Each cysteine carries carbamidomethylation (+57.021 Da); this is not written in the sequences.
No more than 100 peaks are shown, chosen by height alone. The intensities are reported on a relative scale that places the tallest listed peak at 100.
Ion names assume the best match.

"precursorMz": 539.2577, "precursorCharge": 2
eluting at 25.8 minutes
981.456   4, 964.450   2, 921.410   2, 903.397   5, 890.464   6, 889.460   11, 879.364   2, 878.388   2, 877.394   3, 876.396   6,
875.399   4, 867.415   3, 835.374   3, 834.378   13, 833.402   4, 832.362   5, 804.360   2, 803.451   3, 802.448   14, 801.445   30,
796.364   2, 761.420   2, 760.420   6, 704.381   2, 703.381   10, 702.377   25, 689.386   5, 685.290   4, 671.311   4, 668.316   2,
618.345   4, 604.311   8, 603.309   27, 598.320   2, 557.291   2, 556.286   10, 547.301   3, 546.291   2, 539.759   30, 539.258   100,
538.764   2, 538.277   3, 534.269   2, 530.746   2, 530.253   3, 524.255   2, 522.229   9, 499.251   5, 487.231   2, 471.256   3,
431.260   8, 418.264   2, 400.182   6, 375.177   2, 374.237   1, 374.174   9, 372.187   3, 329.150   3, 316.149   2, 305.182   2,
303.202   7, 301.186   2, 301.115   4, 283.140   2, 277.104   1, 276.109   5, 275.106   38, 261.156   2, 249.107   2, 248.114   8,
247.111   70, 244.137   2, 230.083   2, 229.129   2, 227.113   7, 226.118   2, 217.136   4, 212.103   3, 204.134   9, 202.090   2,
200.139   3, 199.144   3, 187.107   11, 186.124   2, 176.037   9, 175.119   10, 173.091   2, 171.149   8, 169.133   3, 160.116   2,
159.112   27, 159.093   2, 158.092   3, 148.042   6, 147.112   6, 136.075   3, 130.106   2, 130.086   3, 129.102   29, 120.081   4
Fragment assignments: parent^2+ (539.26), parent^2+ 13C (539.76), y6 (834.38), y4 (556.29), y1 (175.12), b4 (522.23), b2-17 (227.11), b6 (832.36), b7 (903.40), imm(F) (120.08), b5 (685.29), y5 (671.31), a7 (875.40), imm(Y) (136.08), y1-17 (158.09), y4-18 (538.28), y6 13C (835.37), parent-18^2+ (530.25), y4 13C (557.29), a6 (804.36), parent-17^2+ (530.75), y7-17^2+ (487.23), y2-17 (229.13), b2 (244.14)
Putative IDs:
1. SRYDYFAR (secure)
Matched intensity: 31%
Precursor neutral mass: 1076.501 Da
Likely interfering peptide: SVEAAAELSAK, 2+, precursor 538.28. Ions: y1 (147.11), b2 (187.11), y3 (305.18), b3 (316.15), y4 (418.26), y6 (618.35), y8 (760.42), y9 (889.46)

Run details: Species listed for the study: Homo sapiens and Mus musculus. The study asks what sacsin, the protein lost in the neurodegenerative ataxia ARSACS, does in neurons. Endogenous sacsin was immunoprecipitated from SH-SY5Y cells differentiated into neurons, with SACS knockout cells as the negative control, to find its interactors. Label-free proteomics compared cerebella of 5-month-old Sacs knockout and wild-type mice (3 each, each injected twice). Experimental condition: strain: C57BL/6; material: cerebellum; genotype: wild type; extract: whole tissue lysate (8 M urea); method: Orbitrap Exploris 480. Protein digestion was performed with trypsin. Ions fragmented via HCD.